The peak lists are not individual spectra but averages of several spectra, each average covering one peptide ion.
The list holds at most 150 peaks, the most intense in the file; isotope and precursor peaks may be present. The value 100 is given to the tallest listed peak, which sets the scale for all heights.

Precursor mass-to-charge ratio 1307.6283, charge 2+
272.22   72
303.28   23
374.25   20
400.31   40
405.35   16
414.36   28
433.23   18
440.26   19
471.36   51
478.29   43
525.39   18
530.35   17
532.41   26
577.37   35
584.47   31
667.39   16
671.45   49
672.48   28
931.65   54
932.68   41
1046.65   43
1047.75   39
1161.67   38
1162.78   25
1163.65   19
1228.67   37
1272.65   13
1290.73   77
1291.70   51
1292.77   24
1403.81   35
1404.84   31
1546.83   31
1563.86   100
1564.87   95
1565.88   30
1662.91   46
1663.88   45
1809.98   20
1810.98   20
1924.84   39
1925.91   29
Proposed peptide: VADQYIDFVC[Carbamidomethyl]IEDDLFSLAQPR
ID confidence: almost certain, 99%
PTMs: carbamidomethylation on C10 | Monoisotopic mass: 2613.2421 Da | Intensity explained: 72% | Stretches of unproven order: V1-Q4, L15-F16, P21-R22
Fragment ions: 272.22 y2, 400.31 y3, 414.36 b4, 471.36 y4, 577.37 b5, 584.47 y5, 671.45 y6, 931.65 y8, 932.68 y8 M+1, 1046.65 y9, 1161.67 y10, 1162.78 y10 M+1, 1272.65 y11-H2O, 1290.73 y11, 1291.70 y11 M+1, 1403.81 y12, 1404.84 y12 M+1, 1546.83 y13-NH3, 1563.86 y13, 1564.87 y13 M+1, 1662.91 y14, 1663.88 y14 M+1, 1809.98 y15, 1810.98 y15 M+1, 1924.84 y16

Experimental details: Source species: Zea mays. Fragmentation method: HCD. Fragment m/z values are accurate only to about 0.5.